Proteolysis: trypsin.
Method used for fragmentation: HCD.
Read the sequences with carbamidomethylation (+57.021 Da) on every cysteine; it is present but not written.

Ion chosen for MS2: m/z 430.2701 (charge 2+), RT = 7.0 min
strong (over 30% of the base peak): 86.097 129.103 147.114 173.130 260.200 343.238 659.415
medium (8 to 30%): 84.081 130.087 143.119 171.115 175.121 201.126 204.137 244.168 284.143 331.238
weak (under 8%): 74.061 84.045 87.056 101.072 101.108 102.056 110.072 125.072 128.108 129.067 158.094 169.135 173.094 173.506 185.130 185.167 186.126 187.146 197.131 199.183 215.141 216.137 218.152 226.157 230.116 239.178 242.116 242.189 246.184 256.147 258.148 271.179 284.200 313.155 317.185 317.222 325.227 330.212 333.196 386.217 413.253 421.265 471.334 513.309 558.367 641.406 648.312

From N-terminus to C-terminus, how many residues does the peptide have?
8 residues.

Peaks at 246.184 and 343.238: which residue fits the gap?
The match is proline (P): gap 97.054, residue mass 97.053.

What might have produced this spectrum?
SITSKPVK
ID confidence: 0.99
Other candidates: -

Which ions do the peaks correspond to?
74.06 = immonium T, 84.08 = immonium K-NH3, 86.10 = immonium L/I, 101.11 = immonium K, 129.10 = y1-H2O, 130.09 = y1-NH3, 147.11 = y1, 169.14 = int. PV-CO, 173.13 = a2, 187.15 = int. IT-CO, 197.13 = int. PV, 201.13 = b2, 215.14 = int. IT, 216.14 = int. SK, 226.16 = int. KP, 246.18 = y2, 317.19 = int. TSK, 325.23 = y3-H2O, 330.21 = y6^2, 343.24 = y3, 421.27 = precursor-H2O^2, 471.33 = y4, 558.37 = y5, 641.41 = y6-H2O, 659.42 = y6

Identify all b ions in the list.
b2.

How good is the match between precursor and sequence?
The calculated m/z is 430.2660, so the error is +9.5 ppm.

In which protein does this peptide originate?
5-methyltetrahydropteroyltriglutamate--homocysteine methyltransferase (MET6, P05694), residues 555 to 562.

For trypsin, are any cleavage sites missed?
No missed cleavages.